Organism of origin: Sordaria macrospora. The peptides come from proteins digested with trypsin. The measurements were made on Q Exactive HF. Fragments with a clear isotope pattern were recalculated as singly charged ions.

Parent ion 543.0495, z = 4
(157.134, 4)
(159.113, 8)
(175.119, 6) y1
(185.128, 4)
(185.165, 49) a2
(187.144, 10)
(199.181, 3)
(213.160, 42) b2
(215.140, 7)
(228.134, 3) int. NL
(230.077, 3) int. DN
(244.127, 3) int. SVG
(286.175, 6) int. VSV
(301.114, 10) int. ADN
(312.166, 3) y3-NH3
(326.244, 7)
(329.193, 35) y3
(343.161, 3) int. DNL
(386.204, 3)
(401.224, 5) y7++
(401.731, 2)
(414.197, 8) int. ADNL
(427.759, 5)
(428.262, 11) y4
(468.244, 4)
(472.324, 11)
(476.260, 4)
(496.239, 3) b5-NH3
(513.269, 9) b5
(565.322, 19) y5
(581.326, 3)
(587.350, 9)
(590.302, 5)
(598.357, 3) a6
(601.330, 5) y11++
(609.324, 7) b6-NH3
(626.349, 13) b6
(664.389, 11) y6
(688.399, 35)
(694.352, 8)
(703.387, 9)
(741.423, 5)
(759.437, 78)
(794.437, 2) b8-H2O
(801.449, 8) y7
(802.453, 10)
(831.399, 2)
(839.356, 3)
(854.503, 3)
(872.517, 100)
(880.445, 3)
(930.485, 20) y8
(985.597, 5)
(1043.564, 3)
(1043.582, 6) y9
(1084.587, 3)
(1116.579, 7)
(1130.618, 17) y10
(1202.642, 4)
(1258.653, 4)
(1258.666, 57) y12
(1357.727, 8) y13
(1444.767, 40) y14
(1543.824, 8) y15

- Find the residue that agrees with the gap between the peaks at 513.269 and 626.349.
  Difference 113.080, in line with leucine or isoleucine (L/I) (residue mass 113.084).

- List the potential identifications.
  {"LVADNLVSVGASLEHVHVPGR": 0.99}

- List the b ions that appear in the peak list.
  b2, b5 and b6.

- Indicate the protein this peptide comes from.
  Dihydroxyacetone kinase (SMACR_02626, A0A8S9A4M4), residues 206 to 226.

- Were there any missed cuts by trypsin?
  Count: 0.

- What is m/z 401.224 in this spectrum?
  The m/z 401.224 peak is y7++, meaning the last 7 residues (HVHVPGR), charge 2+.